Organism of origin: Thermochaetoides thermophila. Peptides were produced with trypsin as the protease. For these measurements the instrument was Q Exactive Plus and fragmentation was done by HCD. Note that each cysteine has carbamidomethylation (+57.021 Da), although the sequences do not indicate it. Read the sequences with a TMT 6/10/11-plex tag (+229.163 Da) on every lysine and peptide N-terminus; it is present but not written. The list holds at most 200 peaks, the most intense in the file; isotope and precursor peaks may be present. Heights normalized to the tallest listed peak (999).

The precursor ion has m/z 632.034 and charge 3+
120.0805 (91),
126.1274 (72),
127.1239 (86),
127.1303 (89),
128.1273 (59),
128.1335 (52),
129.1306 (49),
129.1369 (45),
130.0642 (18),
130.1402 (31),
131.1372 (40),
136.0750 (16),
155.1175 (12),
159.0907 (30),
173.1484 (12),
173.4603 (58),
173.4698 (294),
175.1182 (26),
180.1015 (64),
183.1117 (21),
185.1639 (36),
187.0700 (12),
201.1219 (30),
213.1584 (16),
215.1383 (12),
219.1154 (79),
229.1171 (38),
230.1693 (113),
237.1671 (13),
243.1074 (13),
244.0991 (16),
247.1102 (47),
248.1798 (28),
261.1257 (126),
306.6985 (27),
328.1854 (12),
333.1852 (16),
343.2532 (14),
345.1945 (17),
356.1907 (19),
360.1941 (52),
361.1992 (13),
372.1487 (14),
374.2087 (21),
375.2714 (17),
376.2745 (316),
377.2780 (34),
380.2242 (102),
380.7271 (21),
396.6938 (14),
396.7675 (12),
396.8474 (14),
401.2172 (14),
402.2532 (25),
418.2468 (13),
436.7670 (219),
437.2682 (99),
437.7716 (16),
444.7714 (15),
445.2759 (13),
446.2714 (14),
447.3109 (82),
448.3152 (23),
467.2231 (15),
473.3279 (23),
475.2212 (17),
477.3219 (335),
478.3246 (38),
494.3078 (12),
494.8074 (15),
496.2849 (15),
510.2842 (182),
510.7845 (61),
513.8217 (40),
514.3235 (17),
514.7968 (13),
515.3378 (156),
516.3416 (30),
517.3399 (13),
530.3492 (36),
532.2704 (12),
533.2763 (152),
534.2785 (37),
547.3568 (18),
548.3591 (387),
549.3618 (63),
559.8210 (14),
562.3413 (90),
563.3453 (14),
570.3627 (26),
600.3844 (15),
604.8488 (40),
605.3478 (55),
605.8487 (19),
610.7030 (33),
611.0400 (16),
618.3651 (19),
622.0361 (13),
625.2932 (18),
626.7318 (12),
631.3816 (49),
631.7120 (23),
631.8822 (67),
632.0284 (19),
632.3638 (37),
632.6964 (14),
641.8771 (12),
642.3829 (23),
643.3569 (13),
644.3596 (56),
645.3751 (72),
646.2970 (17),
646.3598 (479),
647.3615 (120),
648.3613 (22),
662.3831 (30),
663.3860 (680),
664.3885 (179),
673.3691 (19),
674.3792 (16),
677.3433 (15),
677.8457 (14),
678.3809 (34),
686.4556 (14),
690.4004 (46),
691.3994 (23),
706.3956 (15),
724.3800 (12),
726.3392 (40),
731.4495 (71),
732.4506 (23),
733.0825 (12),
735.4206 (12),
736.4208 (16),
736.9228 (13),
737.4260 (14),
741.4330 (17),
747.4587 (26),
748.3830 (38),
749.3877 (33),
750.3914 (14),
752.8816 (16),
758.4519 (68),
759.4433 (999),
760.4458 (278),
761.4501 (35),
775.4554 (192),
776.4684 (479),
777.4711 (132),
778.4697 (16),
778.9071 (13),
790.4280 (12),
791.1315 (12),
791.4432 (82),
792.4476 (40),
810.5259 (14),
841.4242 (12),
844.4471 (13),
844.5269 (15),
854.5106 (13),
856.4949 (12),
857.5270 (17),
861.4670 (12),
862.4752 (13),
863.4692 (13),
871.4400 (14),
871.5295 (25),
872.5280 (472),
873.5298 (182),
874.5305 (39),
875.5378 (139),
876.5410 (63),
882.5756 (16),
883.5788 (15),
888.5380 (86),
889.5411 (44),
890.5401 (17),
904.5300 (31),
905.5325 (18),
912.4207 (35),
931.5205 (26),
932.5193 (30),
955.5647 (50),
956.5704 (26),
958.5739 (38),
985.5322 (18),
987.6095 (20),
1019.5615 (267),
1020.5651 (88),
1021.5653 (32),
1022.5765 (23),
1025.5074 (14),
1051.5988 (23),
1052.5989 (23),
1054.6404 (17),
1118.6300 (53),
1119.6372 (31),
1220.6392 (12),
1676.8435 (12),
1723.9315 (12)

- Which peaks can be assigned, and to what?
  376.2745 = y1 | 477.3219 = y2 | 548.3591 = y3 | 663.3860 = y4 | 776.4684 = y5 | 875.5378 = y6 | 418.2468 = b2 | 533.2763 = b3 | 646.3598 = b4 | 759.4433 = b5 | 872.5280 = b6 | 1019.5615 = b7 | 1118.6300 = b8 | 530.3492 = y3-H2O | 645.3751 = y4-H2O | 758.4519 = y5-H2O | 380.2242 = y5-NH3++ | 857.5270 = y6-H2O | 958.5739 = y7-CH4SO | 559.8210 = y8-NH3++ | 741.4330 = b5-H2O | 854.5106 = b6-H2O | 955.5647 = b7-CH4SO | 618.3651 = a4 | 731.4495 = a5 | 844.5269 = a6 | 610.7030 = prec-CH4SO+++ | 185.1639 = internal VL-CO | 187.0700 = internal DA | 201.1219 = internal DL-CO | 213.1584 = internal VL | 219.1154 = internal M[+15.9949]V-CO | 229.1171 = internal DL | 247.1102 = internal M[+15.9949]V | 261.1257 = internal LM[+15.9949] | 328.1854 = internal VLD | 360.1941 = internal LM[+15.9949]V | 374.2087 = internal ILM[+15.9949] | 475.2212 = internal M[+15.9949]VLD | 230.1693 = cleaved tag | 126.1274 = reporter | 127.1239 = reporter | 127.1303 = reporter | 128.1273 = reporter | 128.1335 = reporter | 129.1306 = reporter | 129.1369 = reporter | 130.1402 = reporter | 131.1372 = reporter | 361.1992 = internal LM[+15.9949]V iso1 | 377.2780 = y1 iso1 | 380.7271 = y5-NH3++ iso1 | 478.3246 = y2 iso1 | 534.2785 = b3 iso1 | 549.3618 = y3 iso1 | 611.0400 = prec-CH4SO+++ iso1 | 647.3615 = b4 iso1 | 648.3613 = b4 iso2 | 664.3885 = y4 iso1 | 732.4506 = a5 iso1 | 760.4458 = b5 iso1 | 761.4501 = b5 iso2 | 777.4711 = y5 iso1 | 778.4697 = y5 iso2 | 873.5298 = b6 iso1 | 874.5305 = b6 iso2 | 876.5410 = y6 iso1 | 956.5704 = b7-CH4SO iso1 | 1020.5651 = b7 iso1 | 1021.5653 = b7 iso2 | 1022.5765 = b7 iso3 | 1119.6372 = b8 iso1

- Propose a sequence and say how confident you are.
  TSDLILM[+15.9949]VLDATK
ID confidence: near certain
Alternative assignments: nothing close
Further peaks fit a co-eluting peptide: ATIPYIVEGANLFITQDAK, 4+, precursor 631.36. Ions: 402.2532 = b2 | 447.3109 = y2 | 515.3378 = b3 | 562.3413 = y3 | 690.4004 = y4 | 775.4554 = b5 | 791.4432 = y5 | 888.5380 = b6 | 904.5300 = y6 | 987.6095 = b7 | 1051.5988 = y7